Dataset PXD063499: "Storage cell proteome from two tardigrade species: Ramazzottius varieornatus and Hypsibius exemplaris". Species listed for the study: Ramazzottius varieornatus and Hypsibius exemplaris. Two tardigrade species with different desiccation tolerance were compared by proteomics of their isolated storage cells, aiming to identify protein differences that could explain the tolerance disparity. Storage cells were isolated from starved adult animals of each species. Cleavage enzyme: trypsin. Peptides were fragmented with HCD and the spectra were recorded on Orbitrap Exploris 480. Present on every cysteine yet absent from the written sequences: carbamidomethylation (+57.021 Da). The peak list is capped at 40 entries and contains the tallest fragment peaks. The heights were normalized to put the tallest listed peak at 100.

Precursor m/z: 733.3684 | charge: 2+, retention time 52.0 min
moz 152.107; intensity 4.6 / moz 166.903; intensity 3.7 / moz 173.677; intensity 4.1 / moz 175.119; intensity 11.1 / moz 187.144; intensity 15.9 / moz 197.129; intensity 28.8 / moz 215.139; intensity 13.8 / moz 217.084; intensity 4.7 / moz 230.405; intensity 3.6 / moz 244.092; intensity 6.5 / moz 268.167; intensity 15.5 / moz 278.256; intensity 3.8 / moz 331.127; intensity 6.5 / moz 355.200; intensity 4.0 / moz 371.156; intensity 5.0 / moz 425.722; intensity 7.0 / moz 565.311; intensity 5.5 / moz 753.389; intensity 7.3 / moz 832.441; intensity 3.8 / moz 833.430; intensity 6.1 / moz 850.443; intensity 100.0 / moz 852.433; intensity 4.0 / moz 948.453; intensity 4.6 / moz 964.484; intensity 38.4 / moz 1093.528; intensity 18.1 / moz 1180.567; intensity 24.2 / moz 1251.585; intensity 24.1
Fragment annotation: 175.119 y1, 565.311 y4, 753.389 y6, 850.443 y7, 425.722 y7^2, 964.484 y8, 1093.528 y9, 1180.567 y10, 215.139 b2, 197.129 b2-H2O, 268.167 b3-H2O, 355.200 b4-H2O, 187.144 a2, 244.092 int EN, 331.127 int SEN
Putative peptide: LTASENPSTNYIR, very strong
Modifications: none | Molecular formula: C62H100N18O23 | Calculated monoisotopic mass: 1464.7209 Da | Error: +0.9 ppm | Bonds covered: 8 of 12 | Organism: Ramazzottius varieornatus | Observed mass: 1464.722 Da